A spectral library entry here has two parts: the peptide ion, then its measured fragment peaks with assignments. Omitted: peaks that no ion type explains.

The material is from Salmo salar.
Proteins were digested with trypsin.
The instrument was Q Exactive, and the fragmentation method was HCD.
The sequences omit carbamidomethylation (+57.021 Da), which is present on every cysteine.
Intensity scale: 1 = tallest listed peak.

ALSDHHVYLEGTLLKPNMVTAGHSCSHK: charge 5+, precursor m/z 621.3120
> 104.05; 0.05 Imm-M
> 110.07; 0.38 Imm-H
> 129.10; 0.83 y1-H2O
> 130.09; 0.17 y1-NH3
> 136.08; 0.43 Imm-Y
> 147.11; 0.15 y1
> 157.13; 1.00 a2
> 185.13; 0.26 b2
> 212.10; 0.16 int(PN)
> 215.14; 0.11 int(TL)
> 242.19; 0.08 int(LK)
> 243.13; 0.06 int(LE)
> 249.16; 0.14 int(YL-CO)
> 254.15; 0.10 b3-H2O
> 272.16; 0.08 b3
> 277.16; 0.06 int(YL)
> 340.13; 0.08 int(SDH)
> 343.14; 0.12 int(PNM)
> 378.16; 0.09 y6^2+
> 380.69; 0.13 b7^2+
> 406.68; 0.05 y7^2+
> 442.20; 0.07 y8^2+
> 462.22; 0.15 b8^2+
> 475.88; 0.05 y13^3+
> 477.18; 0.07 int(SDHH)
> 492.72; 0.11 y9^2+
> 518.76; 0.05 b9^2+
> 583.28; 0.06 b10^2+
> 600.26; 0.06 y5-H2O
> 618.27; 0.15 y5
> 633.31; 0.06 a6
> 646.66; 0.07 y18^3+
> 646.99; 0.12 y18^3+ isotope
> 653.32; 0.08 b12-H2O^2+
> 656.28; 0.05 y12-NH3^2+
> 661.30; 0.15 b6
> 689.67; 0.07 y19^3+
> 704.32; 0.09 y13-H2O^2+
> 704.81; 0.09 y13-NH3^2+
> 713.32; 0.30 y13^2+
> 755.32; 0.06 y6
> 760.37; 0.16 b7
> 777.36; 0.10 y14^2+
> 812.34; 0.11 y7
> 883.39; 0.11 y8
> 923.44; 0.09 b8
> 969.49; 0.08 y18^2+
> 984.43; 0.18 y9
Confidence in the match: confident, 99%

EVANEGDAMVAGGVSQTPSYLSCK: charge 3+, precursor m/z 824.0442
> 101.07; 0.08 Imm-Q
> 104.05; 0.14 Imm-M
> 129.07; 0.07 int(AG)
> 129.10; 0.23 y1-H2O
> 130.09; 0.08 y1-NH3
> 133.04; 0.08 Imm-C(cam)
> 136.08; 0.15 Imm-Y
> 147.11; 0.15 y1
> 171.11; 0.07 int(VA)
> 185.09; 0.13 int(PS)
> 186.09; 0.32 int(AN)
> 199.11; 0.07 int(TP)
> 201.12; 0.49 a2
> 216.10; 0.32 int(SQ)
> 229.12; 0.15 b2
> 244.09; 0.15 int(NE)
> 285.16; 0.11 int(VAN)
> 299.14; 0.07 int(SQT-H2O)
> 302.15; 0.06 int(AMV)
> 307.14; 0.25 y2
> 317.15; 0.12 int(SQT)
> 348.15; 0.10 int(PSY)
> 394.18; 0.46 y3
> 396.19; 0.09 b4-H2O
> 414.20; 0.07 b4
> 427.71; 0.27 y7^2+
> 469.23; 0.13 y8-H2O^2+
> 507.26; 0.22 y4
> 525.23; 0.15 b5-H2O
> 576.77; 0.07 y10-H2O^2+
> 670.32; 0.12 y5
> 757.35; 0.13 y6
> 768.32; 0.11 b8-H2O
> 769.30; 0.13 b8-NH3
> 786.32; 0.06 b8
> 854.41; 1.00 y7
> 899.36; 0.09 b9-H2O
> 900.33; 0.11 b9-NH3
> 917.36; 0.19 b9
> 955.45; 0.31 y8
> 1066.48; 0.07 y9-NH3
> 1083.51; 0.08 y9
> 1170.54; 0.31 y10
Confidence in the match: confident, 99%

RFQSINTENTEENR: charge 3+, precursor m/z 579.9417
> 102.06; 0.49 Imm-E
> 173.13; 0.10 int(SI-CO)
> 175.12; 0.33 y1
> 188.10; 0.13 int(QS-CO)
> 198.09; 0.34 int(QS-H2O)
> 201.12; 0.08 int(SI)
> 203.10; 0.18 int(TE-CO)
> 213.09; 0.17 int(TE-H2O)
> 216.10; 0.28 int(QS)
> 231.10; 0.18 int(TE)
> 251.13; 0.10 b4-H2O^2+
> 272.13; 0.13 y2-NH3
> 289.16; 0.49 y2
> 304.18; 0.14 b2
> 415.22; 0.25 b7-H2O^2+
> 418.20; 0.48 y3
> 424.22; 0.14 b7^2+
> 432.24; 0.33 b3
> 480.24; 0.12 b8-NH3^2+
> 491.27; 0.17 a4
> 501.25; 0.25 b4-H2O
> 519.27; 0.96 b4
> 529.23; 0.10 y4-H2O
> 547.25; 0.45 y4
> 604.36; 0.44 a5
> 632.35; 0.80 b5
> 648.29; 0.54 y5
> 744.33; 0.19 y6-H2O
> 745.31; 0.36 y6-NH3
> 762.34; 1.00 y6
> 819.44; 0.12 a7
> 829.42; 0.19 b7-H2O
> 847.44; 0.15 b7
> 874.35; 0.10 y7-NH3
> 891.38; 0.21 y7
> 976.48; 0.20 b8
> 992.43; 0.18 y8
> 1106.46; 0.11 y9
Confidence in the match: confident, 99%